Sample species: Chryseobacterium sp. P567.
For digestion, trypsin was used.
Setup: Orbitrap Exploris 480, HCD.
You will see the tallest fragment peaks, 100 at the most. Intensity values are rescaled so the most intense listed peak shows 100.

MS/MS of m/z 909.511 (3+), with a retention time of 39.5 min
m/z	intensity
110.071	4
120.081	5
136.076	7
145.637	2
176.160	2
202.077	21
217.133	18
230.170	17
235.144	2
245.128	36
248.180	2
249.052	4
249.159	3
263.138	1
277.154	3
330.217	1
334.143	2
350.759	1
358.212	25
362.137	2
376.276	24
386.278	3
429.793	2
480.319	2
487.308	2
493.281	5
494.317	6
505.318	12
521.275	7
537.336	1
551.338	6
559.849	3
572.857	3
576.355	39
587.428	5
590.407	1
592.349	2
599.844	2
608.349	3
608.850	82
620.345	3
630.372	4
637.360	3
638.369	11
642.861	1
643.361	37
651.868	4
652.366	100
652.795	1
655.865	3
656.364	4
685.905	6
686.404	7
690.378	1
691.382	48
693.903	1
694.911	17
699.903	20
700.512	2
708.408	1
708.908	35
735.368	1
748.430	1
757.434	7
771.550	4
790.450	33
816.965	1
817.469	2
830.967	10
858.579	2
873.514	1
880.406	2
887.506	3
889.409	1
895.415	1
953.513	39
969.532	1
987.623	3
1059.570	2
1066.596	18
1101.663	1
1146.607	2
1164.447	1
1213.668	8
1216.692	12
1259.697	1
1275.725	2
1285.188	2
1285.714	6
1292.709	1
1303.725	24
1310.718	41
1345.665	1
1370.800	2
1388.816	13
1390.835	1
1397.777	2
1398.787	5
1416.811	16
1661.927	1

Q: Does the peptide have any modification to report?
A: Yes, this peptide has a TMT 6/10/11-plex tag on the N-terminus, a TMT 6/10/11-plex tag on K1 and a TMT 6/10/11-plex tag on K18.

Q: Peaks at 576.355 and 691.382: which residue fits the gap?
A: The observed gap, 115.027, agrees with the residue mass of aspartate (D), 115.027.

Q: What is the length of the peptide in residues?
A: Residues: 18.

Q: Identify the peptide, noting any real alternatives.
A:
1. [+229.1629]-K[+229.1629]LASENDSIPFLYVDAEK[+229.1629]: near certain, 99%

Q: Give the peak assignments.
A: 652.37 b8^2, 608.85 b7^2, 691.38 y4, 1310.72 y9, 953.51 y6, 576.36 y3, 643.36 b8-H2O^2, 245.13 int PF, 708.91 b9^2, 790.45 y5, 358.21 int IPF, 376.28 y1, 1303.73 b8, 699.90 b9-H2O^2, 217.13 int PF-CO, 1066.60 y7, 230.17 whole tag, 1416.81 b9, 1388.82 a9, 505.32 y2, 1216.69 b7, 830.97 b11^2, 1213.67 y8, 521.28 int PFLY, 136.08 imm Y, 757.43 b10^2, 551.34 b6^2, 1285.71 b8-H2O, 494.32 b5^2, 587.43 b1, 1398.79 b9-H2O, 120.08 imm F, 771.55 b3, 656.36 y9^2+i, 249.16 int LY-CO, 655.87 y9^2, 620.35 int PFLYV, 277.15 int LY, 887.51 b12^2, 987.62 b5, 386.28 b3^2, 700.51 b2, 1275.73 a8, 429.79 b4^2, 599.84 b7-H2O^2, 858.58 b4, 235.14 int YV-CO, 487.31 y2-H2O, 735.37 int PFLYVD, 1101.66 b6, 263.14 int YV, 748.43 b10-H2O^2, 350.76 b2^2, 1292.71 y9-H2O

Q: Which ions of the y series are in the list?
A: y1, y2, y3, y4, y5, y6, y7, y8 and y9.

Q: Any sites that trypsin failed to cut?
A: 1, after K1.